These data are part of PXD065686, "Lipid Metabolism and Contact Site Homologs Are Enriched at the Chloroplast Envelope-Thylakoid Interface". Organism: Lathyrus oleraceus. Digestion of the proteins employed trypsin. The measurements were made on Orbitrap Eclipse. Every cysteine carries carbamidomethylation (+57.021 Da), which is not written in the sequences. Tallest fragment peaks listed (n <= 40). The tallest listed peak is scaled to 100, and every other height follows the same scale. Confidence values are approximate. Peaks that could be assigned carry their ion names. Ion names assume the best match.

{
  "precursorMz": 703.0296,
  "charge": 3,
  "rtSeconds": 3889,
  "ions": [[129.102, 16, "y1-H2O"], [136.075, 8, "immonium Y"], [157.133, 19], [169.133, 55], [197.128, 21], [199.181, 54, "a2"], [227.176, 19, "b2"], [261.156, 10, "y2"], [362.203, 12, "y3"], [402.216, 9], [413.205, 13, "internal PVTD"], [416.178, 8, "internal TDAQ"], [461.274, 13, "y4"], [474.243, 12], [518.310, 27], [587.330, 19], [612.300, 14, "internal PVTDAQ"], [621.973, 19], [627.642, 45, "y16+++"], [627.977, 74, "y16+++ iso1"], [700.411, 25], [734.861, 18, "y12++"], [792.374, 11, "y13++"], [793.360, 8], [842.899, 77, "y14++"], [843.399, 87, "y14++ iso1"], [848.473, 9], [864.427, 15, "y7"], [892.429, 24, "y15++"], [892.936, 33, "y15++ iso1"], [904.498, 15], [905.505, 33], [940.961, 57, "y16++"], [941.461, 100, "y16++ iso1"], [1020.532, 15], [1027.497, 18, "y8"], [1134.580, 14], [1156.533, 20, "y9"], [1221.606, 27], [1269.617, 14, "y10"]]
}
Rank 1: ILPVTDAQLEYCKDVTNK (near certain)
Formula: C92H151N23O31S
Error: +0.1 ppm
Explained intensity: 70%
Bonds covered: 12 of 17
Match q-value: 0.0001
Protein match: threonine--tRNA ligase (KIW84_053043, A0A9D5AG57)
Order not shown by the fragments: A7-Q8, C12-D14, N17-K18
Likely interfering peptide: ALSNDGFLLNNAR/2 at m/z 702.87, with y4 474.24, y5 587.33, y6 700.41, y8 904.50